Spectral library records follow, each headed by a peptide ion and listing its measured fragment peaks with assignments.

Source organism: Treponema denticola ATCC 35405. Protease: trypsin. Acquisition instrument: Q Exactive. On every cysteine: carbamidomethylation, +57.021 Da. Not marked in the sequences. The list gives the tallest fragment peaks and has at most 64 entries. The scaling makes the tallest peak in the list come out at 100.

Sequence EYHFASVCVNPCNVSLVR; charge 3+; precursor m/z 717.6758
120.081 = 9% Imm-F
129.102 = 10%
133.043 = 53% Imm-C(cam)
136.076 = 13% Imm-Y
158.093 = 5% y1-NH3
159.113 = 6% internal-SV-CO
169.097 = 15% internal-SV-H2O
169.134 = 8%
175.119 = 44% y1
187.107 = 4% internal-SV
197.128 = 5%
214.118 = 9% internal-VN
230.096 = 13% internal-PC-CO
232.111 = 12% internal-VC-CO
240.134 = 16% internal-ASV-H2O
257.138 = 5% internal-HF-CO
257.162 = 4% y2-NH3
258.090 = 16% internal-PC
258.144 = 7% internal-ASV
260.106 = 6% internal-VC
268.165 = 6%
274.187 = 8% y2
285.134 = 11% internal-HF
338.160 = 4%
372.134 = 16% internal-NPC
374.149 = 8% internal-CVN
384.167 = 4%
387.270 = 7% y3
412.161 = 22% b3-H2O
425.191 = 5%
430.172 = 48% b3
443.207 = 8% internal-HFAS
471.202 = 11% internal-CVNP
472.753 = 26% y8++
474.303 = 27% y4
524.262 = 4%
549.247 = 6% a4
559.230 = 10% b4-H2O
560.325 = 4%
573.372 = 13% y5
577.241 = 20% b4
630.265 = 10% b5-H2O
648.278 = 24% b5
687.415 = 39% y6
699.287 = 9%
735.309 = 20% b6
798.359 = 5%
806.384 = 5% a7
816.366 = 25% b7-H2O
831.472 = 15%
834.378 = 9% b7
847.445 = 30% y7
853.493 = 5%
902.506 = 8%
903.398 = 14%
927.477 = 6% y8-NH3
944.498 = 100% y8
994.410 = 12% b8
1013.523 = 4%
1058.541 = 17% y9
1065.578 = 4%
1069.508 = 13%
1073.555 = 6%
1210.608 = 6%
Match confidence: confident

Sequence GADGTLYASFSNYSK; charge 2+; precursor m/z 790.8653
120.081 = 54% Imm-F
129.066 = 54% b2
129.102 = 69% y1-H2O
130.086 = 27% y1-NH3
136.076 = 100% Imm-Y
141.066 = 21% internal-GT-H2O
147.113 = 43% y1
157.097 = 21%
159.077 = 26% internal-GT
169.133 = 25%
171.113 = 18%
173.056 = 17% internal-DG
175.119 = 16%
185.092 = 18%
187.144 = 18% internal-TL-CO
197.129 = 28% internal-TL-H2O
201.123 = 24%
202.082 = 27% internal-SN
207.113 = 33% internal-YA-CO
215.139 = 14% internal-TL
216.134 = 15% y2-H2O
228.098 = 26%
234.145 = 74% y2
235.107 = 41% internal-YA
244.093 = 55% b3
249.160 = 25% internal-LY-CO
250.119 = 17% internal-NY-CO
254.150 = 41%
256.093 = 64% internal-DGT-H2O
274.103 = 36% internal-DGT
277.155 = 16% internal-LY
278.114 = 16% internal-NY
295.104 = 16%
300.119 = 22%
303.178 = 25%
304.130 = 24% internal-YAS-H2O
309.119 = 15%
313.115 = 26%
322.140 = 24% internal-YAS
327.130 = 20%
339.131 = 15%
341.182 = 23%
349.152 = 15% internal-FSN
356.157 = 19%
365.145 = 25% internal-SNY
366.141 = 26%
369.177 = 31%
384.151 = 49% b5-H2O
397.208 = 54% y3
402.160 = 19% b5
452.221 = 21%
469.243 = 24%
494.226 = 21% y4-NH3
497.236 = 35% b6-H2O
511.252 = 41% y4
581.249 = 19%
598.284 = 67% y5
599.271 = 19%
670.281 = 16%
745.352 = 32% y6
832.384 = 60% y7
903.421 = 78% y8
1066.484 = 67% y9
1179.567 = 20% y10
Match confidence: confident

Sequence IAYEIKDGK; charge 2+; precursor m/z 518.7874
120.081 = 13%
129.102 = 100% y1-H2O
130.086 = 19% y1-NH3
136.076 = 67% Imm-Y
143.118 = 8%
147.113 = 32% y1
157.134 = 42% a2
158.092 = 7%
169.134 = 4%
171.113 = 7%
173.129 = 7%
175.119 = 31%
185.128 = 24% b2
186.123 = 5% y2-H2O
187.108 = 4% y2-NH3
197.129 = 6%
199.107 = 5%
204.134 = 25% y2
207.113 = 19% internal-AY-CO
215.139 = 6%
226.119 = 8%
231.097 = 6%
234.145 = 11%
235.107 = 14% internal-AY
240.134 = 5%
242.186 = 12% internal-IK
244.129 = 5% internal-KD
244.165 = 7%
255.145 = 10%
258.144 = 5%
259.092 = 13%
260.197 = 16%
265.118 = 11% internal-YE-CO
271.176 = 5%
272.172 = 5%
276.156 = 4%
284.161 = 4%
285.157 = 4%
288.203 = 7%
293.113 = 26% internal-YE
301.152 = 4% y3-H2O
319.161 = 27% y3
331.161 = 6%
348.189 = 11% b3
357.214 = 6% internal-IKD
364.151 = 16% internal-AYE
406.198 = 4% internal-YEI
426.727 = 4% y7++
429.246 = 6% y4-H2O
447.256 = 23% y4
468.247 = 6%
477.234 = 5% b4
500.276 = 14%
501.273 = 8%
560.340 = 22% y5
646.353 = 4%
649.319 = 8%
671.374 = 7% y6-H2O
689.383 = 13% y6
720.357 = 4%
743.408 = 6%
744.409 = 12%
852.447 = 17% y7
923.483 = 13% y8
Match confidence: confident

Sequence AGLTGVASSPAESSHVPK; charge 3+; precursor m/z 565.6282
120.081 = 10%
127.087 = 13%
129.066 = 13% b2
129.102 = 100% y1-H2O
130.086 = 18% y1-NH3
136.076 = 21%
141.102 = 10%
143.118 = 19%
147.113 = 37% y1
157.097 = 27%
159.076 = 26%
169.097 = 13%
171.113 = 16%
173.128 = 13%
175.119 = 19%
183.113 = 10%
187.144 = 13%
197.128 = 16%
213.124 = 10%
215.139 = 21%
217.137 = 11%
226.155 = 19% y2-H2O
228.098 = 12%
228.134 = 13% internal-GVA
234.145 = 23%
237.135 = 11%
240.134 = 11% internal-TGV-H2O
242.150 = 19% b3
244.165 = 88% y2
254.150 = 14% internal-GLT-H2O
258.145 = 32% internal-TGV
272.160 = 18% internal-GLT
298.140 = 11% internal-PAE
311.170 = 10%
312.129 = 11% internal-SSH
324.167 = 10% internal-SHV
343.197 = 10% b4
343.235 = 11% y3
349.234 = 10%
373.208 = 30%
411.198 = 20% internal-SSHV
476.248 = 52% y9++
519.763 = 11% y10++
540.242 = 16%
581.266 = 12%
591.251 = 12%
609.261 = 40% internal-PAESSH
611.284 = 15%
616.295 = 10%
654.358 = 13% y6
680.338 = 15%
708.331 = 59%
765.363 = 10%
783.398 = 12% y7
795.362 = 15%
839.425 = 12%
854.438 = 20% y8
882.390 = 14%
951.489 = 38% y9
953.431 = 12%
1002.491 = 13%
1038.515 = 12% y10
1125.549 = 12% y11
1196.587 = 10% y12
Match confidence: confident